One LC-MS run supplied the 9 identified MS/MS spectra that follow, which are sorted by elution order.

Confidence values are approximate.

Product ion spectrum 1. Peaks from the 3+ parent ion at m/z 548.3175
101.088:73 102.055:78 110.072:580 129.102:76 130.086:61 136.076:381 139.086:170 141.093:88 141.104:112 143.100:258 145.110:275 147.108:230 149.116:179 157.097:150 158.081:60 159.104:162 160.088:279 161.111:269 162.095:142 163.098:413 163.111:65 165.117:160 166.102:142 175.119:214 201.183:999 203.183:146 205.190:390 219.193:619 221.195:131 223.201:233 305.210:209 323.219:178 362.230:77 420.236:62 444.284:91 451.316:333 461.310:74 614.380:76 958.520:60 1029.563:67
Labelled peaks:
y1 +K(+304.21) 451.316
y2 +Y 614.380
b1 +(+304.21)-R 461.310
b6 958.520
b7 +A 1029.563
Imm-E 102.055
Imm-Y 136.076
tag ion 305.210
Putative IDs:
#1 (+304.21)-RPAEAEAYK(+304.21), probability 90%
Theoretical neutral mass: 1641.9300 Da
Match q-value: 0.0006

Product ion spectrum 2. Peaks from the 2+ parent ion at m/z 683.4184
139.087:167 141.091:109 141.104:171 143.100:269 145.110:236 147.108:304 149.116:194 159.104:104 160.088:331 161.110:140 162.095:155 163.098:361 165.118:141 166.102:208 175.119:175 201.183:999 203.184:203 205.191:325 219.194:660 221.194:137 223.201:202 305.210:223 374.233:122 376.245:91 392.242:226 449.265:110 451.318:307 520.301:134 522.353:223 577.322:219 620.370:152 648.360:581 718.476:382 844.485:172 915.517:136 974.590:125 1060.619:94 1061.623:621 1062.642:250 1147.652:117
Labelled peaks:
y1 +K(+304.21) 451.318
y2 +A 522.353
y4 +PV 718.476
y8 974.590
b1 +(+304.21)-S 392.242
b2 +G 449.265
b3 +A 520.301
b4 +G 577.322
b5 +A 648.360
b7 +PV 844.485
b8 +A 915.517
tag ion 305.210
Putative IDs:
#1 (+304.21)-SGAGAPVAK(+304.21), probability 99%
Theoretical neutral mass: 1364.8237 Da
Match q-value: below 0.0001

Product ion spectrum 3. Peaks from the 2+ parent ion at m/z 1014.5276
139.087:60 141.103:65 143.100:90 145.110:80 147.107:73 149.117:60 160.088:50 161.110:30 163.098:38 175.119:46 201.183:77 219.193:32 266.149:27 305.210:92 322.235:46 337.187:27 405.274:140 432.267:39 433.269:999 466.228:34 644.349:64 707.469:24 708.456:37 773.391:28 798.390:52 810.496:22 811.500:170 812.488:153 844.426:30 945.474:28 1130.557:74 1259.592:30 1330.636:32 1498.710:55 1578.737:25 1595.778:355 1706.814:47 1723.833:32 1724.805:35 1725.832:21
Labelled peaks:
y1 +R 175.119
y6 644.349
y7 +E 773.391
y8 +A 844.426
y9 +T 945.474
y11 +GQ 1130.557
y12 +E 1259.592
y13 +A 1330.636
y15 +PA 1498.710
y16 +P 1595.778
y16²⁺ 798.390
b1 +(+304.21)-Q 433.269
y16-NH3 1578.737
a1 405.274
internal PPA 266.149
internal PPAA 337.187
internal PPAAE 466.228
tag ion 305.210
Putative IDs:
#1 (+304.21)-QPPAAEGQTAEAAAQQR, probability 99%
Theoretical neutral mass: 2027.0339 Da
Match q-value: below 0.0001

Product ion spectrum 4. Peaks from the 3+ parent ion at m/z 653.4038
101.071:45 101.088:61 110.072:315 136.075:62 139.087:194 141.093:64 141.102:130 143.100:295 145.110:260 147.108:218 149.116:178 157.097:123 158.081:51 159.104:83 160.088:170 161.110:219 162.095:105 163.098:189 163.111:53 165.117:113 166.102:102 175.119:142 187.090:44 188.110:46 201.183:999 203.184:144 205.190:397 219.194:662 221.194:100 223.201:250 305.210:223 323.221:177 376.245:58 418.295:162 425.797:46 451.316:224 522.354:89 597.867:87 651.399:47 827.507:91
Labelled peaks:
y1 +K(+304.21) 451.316
y2 +A 522.354
y3 +E 651.399
b1 +(+304.21)-I 418.295
b2²⁺ +K(+304.21) 425.797
b5²⁺ +SQE 597.867
Imm-Q 101.071
tag ion 305.210
Putative IDs:
#1 (+304.21)-IK(+304.21)SQELEAK(+304.21), probability 90%
Theoretical neutral mass: 1957.1976 Da
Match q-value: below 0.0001

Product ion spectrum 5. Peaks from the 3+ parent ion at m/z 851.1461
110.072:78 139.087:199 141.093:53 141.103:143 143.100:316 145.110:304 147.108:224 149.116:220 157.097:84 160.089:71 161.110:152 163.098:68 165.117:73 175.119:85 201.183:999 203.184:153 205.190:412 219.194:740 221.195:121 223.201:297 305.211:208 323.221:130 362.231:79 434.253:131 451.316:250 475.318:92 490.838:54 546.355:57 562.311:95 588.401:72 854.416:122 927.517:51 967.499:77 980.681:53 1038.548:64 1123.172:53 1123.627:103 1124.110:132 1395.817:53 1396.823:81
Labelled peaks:
y1 +K(+304.21) 451.316
b1 +(+304.21)-E 434.253
b2 +Q 562.311
b4 +YE 854.416
b5 +L 967.499
tag ion 305.211
Putative IDs:
#1 (+304.21)-EQYELAATSEQGGK(+304.21)K(+304.21), probability 90%
Theoretical neutral mass: 2550.4058 Da
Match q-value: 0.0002

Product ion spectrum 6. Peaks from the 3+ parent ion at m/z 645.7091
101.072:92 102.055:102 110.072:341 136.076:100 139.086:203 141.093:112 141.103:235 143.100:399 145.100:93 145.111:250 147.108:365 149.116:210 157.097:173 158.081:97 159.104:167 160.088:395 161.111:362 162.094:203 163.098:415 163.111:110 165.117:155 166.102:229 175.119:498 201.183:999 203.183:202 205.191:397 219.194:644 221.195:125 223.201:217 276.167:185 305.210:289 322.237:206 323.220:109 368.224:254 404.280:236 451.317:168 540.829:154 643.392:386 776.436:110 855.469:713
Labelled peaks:
y1 +R 175.119
y6 643.392
y8 +PD 855.469
b1 +(+304.21)-V 404.280
b4²⁺ +K(+304.21)ED 540.829
Imm-Q 101.072
Imm-E 102.055
Putative IDs:
#1 (+304.21)-VK(+304.21)EDPDGVIAQR, probability 90%
Theoretical neutral mass: 1934.1046 Da
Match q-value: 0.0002

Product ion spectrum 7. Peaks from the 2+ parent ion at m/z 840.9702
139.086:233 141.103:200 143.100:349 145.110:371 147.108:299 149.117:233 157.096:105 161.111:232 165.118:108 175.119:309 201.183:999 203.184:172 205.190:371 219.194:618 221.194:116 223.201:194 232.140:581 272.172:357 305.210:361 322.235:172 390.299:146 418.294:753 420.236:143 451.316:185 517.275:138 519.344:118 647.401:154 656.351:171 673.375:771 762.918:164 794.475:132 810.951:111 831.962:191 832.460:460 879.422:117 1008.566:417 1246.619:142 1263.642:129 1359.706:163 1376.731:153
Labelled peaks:
y1 +R 175.119
y2 +P 272.172
y6 673.375
y11 1263.642
b1 +(+304.21)-L 418.294
b2 +T 519.344
b3 +Q 647.401
b4 +F 794.475
b6 +VD 1008.566
y6-NH3 656.351
y11-NH3 1246.619
a1 390.299
precursor-H2O²⁺ 831.962
precursor-NH3²⁺ 832.460
tag ion 305.210
Putative IDs:
#1 (+304.21)-LTQFVDSTGRPR, probability 99%
Theoretical neutral mass: 1679.9262 Da
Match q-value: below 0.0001

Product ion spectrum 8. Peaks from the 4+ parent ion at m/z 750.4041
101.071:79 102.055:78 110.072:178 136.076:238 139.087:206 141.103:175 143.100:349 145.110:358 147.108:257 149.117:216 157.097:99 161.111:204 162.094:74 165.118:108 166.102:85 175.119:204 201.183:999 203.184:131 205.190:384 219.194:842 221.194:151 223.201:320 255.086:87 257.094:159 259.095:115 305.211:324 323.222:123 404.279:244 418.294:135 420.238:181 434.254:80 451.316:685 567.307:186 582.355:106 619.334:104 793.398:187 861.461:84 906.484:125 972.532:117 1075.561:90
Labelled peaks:
y1 +K(+304.21) 451.316
y2 +M 582.355
b1 +(+304.21)-D 420.238
b2 +F 567.307
b4 +PE 793.398
b5 +L 906.484
Imm-E 102.055
tag ion 305.211
Putative IDs:
#1 (+304.21)-DFPELTM(+15.99)EVDGK(+304.21)TESIMK(+304.21), probability 85%
#2 (+304.21)-DFPELTMEVDGK(+304.21)TESIM(+15.99)K(+304.21), probability 5%
These differ only in where the modification sits.
Theoretical neutral mass: 2997.5807 Da
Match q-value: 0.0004

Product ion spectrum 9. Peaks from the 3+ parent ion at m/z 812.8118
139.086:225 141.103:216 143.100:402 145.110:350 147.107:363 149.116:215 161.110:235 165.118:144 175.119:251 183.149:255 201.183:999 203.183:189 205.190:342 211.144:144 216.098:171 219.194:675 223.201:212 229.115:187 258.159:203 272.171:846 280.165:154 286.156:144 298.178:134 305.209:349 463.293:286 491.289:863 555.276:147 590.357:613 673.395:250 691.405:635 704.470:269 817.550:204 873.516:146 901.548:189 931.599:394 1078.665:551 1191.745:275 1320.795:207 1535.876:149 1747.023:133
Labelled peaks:
y1 +R 175.119
y2 +P 272.171
y3 +K(+304.21) 704.470
y4 +L 817.550
y5 +N 931.599
y6 +F 1078.665
y7 +L 1191.745
y8 +E 1320.795
y10 +SQ 1535.876
y12²⁺ +PL 873.516
b1 +(+304.21)-W 491.289
b2 +V 590.357
b3 +T 691.405
b5 +PL 901.548
b3-H2O 673.395
a1 463.293
internal PL-CO 183.149
internal PL 211.144
internal SQ 216.098
internal PLSQE 555.276
tag ion 305.209
Putative IDs:
#1 (+304.21)-WVTPLSQELFNLK(+304.21)PR, probability 99%
Theoretical neutral mass: 2435.4150 Da
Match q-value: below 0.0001

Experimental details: Sample organism: Acanthochromis polyacanthus. Proteins were cut into peptides with trypsin. Note that the instrument was Q Exactive HF.